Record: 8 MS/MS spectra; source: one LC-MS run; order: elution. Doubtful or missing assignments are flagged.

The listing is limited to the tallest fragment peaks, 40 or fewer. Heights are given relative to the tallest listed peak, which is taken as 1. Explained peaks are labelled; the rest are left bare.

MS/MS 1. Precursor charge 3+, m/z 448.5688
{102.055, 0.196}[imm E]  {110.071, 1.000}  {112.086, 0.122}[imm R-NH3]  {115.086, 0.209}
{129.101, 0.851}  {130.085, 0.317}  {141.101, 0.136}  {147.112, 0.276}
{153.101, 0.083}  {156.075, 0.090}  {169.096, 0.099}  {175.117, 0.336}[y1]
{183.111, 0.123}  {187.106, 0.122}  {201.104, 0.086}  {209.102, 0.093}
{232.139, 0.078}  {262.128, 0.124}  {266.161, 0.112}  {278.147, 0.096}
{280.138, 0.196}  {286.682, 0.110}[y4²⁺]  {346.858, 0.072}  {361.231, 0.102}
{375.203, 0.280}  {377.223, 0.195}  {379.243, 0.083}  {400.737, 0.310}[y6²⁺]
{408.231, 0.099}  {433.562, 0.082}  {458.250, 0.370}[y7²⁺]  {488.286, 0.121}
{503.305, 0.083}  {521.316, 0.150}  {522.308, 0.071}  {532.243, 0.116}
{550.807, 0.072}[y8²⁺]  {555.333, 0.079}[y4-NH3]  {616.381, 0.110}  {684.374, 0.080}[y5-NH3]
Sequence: GGEK[+57.0215]DVEQIRR
ID confidence: favoured
Alternatives: none close

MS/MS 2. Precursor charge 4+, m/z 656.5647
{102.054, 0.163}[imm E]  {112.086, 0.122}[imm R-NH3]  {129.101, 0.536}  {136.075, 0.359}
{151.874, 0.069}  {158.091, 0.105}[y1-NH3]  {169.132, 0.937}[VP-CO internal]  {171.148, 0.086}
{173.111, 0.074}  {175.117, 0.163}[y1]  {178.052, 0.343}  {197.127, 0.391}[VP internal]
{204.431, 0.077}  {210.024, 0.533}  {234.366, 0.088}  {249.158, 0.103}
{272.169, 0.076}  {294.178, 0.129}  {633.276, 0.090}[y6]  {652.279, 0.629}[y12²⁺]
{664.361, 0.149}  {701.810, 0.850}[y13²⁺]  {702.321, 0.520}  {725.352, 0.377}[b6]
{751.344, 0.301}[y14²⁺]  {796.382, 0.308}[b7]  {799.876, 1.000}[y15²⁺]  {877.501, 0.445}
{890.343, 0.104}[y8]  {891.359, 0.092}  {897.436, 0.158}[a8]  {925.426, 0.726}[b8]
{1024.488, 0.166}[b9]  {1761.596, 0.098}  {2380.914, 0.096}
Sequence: RPQLDDAEVPVVGAREPC[+57.0215]PC[+57.0215]GSGR as its M+1 isotope
ID confidence: probable
Alternatives: none close

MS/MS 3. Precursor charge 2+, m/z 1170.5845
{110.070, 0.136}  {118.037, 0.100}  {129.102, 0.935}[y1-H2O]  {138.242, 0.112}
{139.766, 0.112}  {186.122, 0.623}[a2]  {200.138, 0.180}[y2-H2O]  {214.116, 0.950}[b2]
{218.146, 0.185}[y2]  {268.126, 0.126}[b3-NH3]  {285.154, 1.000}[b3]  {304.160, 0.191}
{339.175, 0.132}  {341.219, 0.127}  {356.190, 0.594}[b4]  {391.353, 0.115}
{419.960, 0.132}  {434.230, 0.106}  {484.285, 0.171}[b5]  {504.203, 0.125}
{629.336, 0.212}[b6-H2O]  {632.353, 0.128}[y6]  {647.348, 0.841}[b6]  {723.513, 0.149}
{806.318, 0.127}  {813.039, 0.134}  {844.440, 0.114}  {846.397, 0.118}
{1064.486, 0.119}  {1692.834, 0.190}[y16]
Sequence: NVAAKYPDTTFGIVDDATIEAK as its M+1 isotope
ID confidence: probable
Alternatives: none close

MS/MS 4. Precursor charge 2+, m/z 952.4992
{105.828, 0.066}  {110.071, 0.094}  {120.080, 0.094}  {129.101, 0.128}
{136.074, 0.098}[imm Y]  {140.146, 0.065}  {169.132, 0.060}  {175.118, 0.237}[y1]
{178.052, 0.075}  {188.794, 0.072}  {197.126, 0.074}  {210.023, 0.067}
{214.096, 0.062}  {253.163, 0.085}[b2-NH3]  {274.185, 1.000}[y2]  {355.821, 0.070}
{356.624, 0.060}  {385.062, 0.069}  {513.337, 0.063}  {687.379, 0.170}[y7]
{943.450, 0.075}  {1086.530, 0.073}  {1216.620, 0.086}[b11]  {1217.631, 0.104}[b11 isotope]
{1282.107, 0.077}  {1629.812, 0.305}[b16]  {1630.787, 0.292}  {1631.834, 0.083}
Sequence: LRQSPYATLADAVGADVR as its M+1 isotope
ID confidence: uncertain
Alternatives: none close

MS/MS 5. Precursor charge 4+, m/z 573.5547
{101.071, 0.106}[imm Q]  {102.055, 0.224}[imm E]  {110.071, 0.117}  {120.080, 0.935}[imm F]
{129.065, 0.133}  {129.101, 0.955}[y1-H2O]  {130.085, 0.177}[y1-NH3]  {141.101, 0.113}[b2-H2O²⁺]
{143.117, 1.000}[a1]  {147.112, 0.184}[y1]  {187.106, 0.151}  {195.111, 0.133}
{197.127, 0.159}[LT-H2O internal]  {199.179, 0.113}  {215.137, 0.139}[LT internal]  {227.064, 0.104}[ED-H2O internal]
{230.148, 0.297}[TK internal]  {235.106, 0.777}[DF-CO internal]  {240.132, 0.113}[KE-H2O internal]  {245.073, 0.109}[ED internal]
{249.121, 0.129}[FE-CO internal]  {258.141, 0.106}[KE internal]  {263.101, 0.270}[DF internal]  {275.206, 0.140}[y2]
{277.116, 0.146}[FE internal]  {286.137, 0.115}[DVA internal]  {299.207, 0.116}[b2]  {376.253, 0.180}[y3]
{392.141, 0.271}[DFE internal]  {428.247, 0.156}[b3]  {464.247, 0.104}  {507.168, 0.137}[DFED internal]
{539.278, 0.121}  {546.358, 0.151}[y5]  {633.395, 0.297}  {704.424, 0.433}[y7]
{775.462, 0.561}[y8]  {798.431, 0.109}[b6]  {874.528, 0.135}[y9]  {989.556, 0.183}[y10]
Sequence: [+57.0215]-LKELEQIDFEDVAASGLTKK
ID confidence: uncertain
Alternatives: LK[+57.0215]ELEQIDFEDVAASGLTKK (outside chance)

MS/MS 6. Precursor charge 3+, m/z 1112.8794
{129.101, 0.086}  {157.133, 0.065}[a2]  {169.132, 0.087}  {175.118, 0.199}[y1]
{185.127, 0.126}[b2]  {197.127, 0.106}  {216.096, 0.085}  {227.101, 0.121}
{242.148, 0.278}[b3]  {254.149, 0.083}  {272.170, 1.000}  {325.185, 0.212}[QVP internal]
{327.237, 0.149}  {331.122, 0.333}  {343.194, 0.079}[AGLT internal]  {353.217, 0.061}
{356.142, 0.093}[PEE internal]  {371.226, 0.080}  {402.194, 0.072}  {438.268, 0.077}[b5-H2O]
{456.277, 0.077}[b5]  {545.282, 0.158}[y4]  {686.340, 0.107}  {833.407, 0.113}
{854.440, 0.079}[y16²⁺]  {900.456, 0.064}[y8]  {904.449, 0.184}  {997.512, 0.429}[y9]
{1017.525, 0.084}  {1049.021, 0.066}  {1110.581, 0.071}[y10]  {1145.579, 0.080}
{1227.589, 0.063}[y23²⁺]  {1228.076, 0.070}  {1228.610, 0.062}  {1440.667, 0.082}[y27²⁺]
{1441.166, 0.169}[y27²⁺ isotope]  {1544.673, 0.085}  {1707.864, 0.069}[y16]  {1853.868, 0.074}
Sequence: LAGLTPEEAGWDGTVMPAEGDKLPAGQVPSWR as its M+1 isotope
ID confidence: probable
Alternatives: none close

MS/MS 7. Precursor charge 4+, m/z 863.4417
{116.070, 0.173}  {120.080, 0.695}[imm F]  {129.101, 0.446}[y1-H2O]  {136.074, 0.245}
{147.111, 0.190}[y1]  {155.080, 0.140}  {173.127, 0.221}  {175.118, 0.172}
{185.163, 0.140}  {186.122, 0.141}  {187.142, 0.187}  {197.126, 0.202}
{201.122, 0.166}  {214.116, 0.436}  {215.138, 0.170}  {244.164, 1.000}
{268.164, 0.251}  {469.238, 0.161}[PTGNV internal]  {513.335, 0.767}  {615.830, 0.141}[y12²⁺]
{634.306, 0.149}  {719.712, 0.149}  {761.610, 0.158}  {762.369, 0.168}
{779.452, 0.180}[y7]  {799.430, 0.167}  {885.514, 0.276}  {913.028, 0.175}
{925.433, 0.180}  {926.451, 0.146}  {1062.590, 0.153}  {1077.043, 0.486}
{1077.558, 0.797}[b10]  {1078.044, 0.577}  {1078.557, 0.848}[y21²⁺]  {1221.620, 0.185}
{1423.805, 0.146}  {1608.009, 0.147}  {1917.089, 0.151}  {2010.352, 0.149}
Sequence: STFNNTIVSITDPTGNVISWASAGHVGFKGSRK as its M+2 isotope
ID confidence: uncertain
Alternatives: none close

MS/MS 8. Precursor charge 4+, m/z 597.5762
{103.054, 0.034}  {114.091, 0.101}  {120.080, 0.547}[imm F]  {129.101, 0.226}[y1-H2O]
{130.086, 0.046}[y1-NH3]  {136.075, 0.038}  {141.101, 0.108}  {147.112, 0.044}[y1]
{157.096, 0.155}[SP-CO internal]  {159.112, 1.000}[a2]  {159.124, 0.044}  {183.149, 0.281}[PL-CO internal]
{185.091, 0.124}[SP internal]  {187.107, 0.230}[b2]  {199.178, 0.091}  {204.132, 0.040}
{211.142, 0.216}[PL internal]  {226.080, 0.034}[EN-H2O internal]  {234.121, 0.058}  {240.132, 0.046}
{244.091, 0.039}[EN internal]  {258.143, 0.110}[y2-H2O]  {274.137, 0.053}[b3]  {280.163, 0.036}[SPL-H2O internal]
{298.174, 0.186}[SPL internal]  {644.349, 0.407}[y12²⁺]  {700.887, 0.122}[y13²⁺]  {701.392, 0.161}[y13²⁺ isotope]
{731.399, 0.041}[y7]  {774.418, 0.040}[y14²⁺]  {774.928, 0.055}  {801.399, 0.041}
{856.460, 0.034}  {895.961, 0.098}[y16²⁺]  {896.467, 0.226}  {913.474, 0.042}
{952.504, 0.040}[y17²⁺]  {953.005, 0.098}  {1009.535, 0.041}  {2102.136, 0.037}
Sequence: SVSPLIENFLSVVRDGGGK[+57.0215]VEK
ID confidence: outside chance
Alternatives: none close

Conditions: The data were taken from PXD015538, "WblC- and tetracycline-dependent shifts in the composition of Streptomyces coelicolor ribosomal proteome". In terms of species, the sample is from Streptomyces coelicolor A3(2). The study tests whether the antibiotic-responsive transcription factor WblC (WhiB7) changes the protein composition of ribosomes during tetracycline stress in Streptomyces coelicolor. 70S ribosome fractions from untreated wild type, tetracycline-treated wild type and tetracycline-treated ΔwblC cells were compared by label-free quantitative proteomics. Experimental condition: strain: A3(2); material: 70S ribosome fraction; genotype: wild type; treatment: untreated. Proteolytic enzyme: trypsin. Run on Q Exactive, fragmented with HCD.